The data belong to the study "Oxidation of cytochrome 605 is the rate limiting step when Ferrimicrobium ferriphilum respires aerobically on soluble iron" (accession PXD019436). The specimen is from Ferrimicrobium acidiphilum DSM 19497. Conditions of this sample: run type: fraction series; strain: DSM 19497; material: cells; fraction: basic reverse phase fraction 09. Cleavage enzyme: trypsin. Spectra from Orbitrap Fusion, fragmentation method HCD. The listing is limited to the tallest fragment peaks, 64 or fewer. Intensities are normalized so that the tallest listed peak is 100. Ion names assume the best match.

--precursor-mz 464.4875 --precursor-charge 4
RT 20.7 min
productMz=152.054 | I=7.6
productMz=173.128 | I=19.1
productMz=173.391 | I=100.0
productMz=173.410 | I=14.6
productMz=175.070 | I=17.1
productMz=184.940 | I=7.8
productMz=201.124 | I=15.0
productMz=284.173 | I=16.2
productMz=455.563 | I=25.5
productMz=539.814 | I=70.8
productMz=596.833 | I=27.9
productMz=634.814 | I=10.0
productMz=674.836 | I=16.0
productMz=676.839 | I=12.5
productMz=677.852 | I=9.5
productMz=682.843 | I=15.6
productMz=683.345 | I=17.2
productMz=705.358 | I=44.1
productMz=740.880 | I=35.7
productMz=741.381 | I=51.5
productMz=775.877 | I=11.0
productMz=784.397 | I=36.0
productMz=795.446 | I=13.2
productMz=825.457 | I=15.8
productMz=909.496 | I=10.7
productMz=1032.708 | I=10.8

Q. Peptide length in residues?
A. 17 residues.

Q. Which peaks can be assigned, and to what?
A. y2 +HK (284.173); y7 (825.457); y9++ +PR (539.814); y10++ +N (596.833); y11++ +C[+57.0215] (676.839); y12++ +G (705.358); y13++ +A (740.880); y14++ +S (784.397); b2 +LS (201.124); y14-NH3++ (775.877); a2 (173.128); internal-SS (175.070); y13++ M+1 (741.381)

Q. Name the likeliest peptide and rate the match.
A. LSSSAGC[+57.0215]NPRPPYALHK
P(correct): 0.99